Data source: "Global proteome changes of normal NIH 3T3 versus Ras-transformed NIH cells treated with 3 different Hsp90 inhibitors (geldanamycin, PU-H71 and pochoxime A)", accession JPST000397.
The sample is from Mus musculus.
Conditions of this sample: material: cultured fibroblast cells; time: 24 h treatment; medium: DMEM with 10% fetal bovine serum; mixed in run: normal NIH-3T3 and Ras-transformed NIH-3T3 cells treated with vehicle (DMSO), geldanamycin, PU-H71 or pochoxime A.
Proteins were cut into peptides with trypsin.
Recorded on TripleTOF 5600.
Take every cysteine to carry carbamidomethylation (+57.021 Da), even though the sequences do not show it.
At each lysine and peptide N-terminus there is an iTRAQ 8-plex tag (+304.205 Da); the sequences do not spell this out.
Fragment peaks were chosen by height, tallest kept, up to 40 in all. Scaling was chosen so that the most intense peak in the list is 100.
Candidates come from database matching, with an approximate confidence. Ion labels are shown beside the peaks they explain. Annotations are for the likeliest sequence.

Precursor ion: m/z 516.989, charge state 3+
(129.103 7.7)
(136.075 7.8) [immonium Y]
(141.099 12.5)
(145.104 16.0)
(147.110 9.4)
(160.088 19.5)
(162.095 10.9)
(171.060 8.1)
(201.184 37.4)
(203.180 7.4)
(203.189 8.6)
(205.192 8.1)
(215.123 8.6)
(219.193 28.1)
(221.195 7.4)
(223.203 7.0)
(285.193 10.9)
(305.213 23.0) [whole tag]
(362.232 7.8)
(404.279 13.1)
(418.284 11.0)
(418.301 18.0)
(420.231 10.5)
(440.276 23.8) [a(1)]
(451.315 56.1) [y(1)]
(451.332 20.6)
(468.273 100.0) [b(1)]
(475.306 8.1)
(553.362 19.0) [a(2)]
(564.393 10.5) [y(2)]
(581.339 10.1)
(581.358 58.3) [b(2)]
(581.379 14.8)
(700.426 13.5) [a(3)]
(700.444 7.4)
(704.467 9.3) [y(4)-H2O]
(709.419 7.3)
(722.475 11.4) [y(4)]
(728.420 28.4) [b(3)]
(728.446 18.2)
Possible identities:
1) YIFVGTLK: confident
Calculated mass: 1547.9537 Da
Source protein: OTU domain-containing protein 7B (Otud7b, B2RUR8)
Residues: 610-617
Taxon: Mus musculus